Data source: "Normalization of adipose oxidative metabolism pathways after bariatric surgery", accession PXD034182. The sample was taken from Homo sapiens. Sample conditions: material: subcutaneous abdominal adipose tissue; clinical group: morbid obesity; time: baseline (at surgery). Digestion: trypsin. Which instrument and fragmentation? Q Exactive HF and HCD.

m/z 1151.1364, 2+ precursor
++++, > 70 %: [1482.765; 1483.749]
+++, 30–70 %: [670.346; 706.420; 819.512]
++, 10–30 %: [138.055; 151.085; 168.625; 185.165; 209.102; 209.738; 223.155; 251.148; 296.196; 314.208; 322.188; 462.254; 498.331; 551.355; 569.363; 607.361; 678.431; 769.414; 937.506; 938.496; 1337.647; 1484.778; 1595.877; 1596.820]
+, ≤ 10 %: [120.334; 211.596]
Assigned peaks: y4 = 462.25; y6 +HA = 670.35; y7 +V = 769.41; y9 +PA = 937.51; y14 = 1482.77; b3 +LVT = 314.21; b5 +LA = 498.33; b6 +A = 569.36; b7 +H = 706.42; b8 +L = 819.51; b3-H2O = 296.20; b6-H2O = 551.36; a2 = 185.17; a7 = 678.43; internal AH = 209.10; internal HL-CO = 223.16; internal HL = 251.15; internal AHL = 322.19
Possible sequences: {"LVTLAAHLPAEFTPAVHASLDK": "90%"}
Modified residues: none; Monoisotopic mass: 2300.2529 Da; Precursor mass error: +2.3 ppm; Intensity explained: 66%; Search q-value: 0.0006; From protein: Hemoglobin subunit alpha (HBA1, P69905); Precursor neutral mass: 2300.258 Da; Order not fixed by the main ion series: L1-T3, L4-A5, P9-T13, P14-A15, H17-A18, S19-K22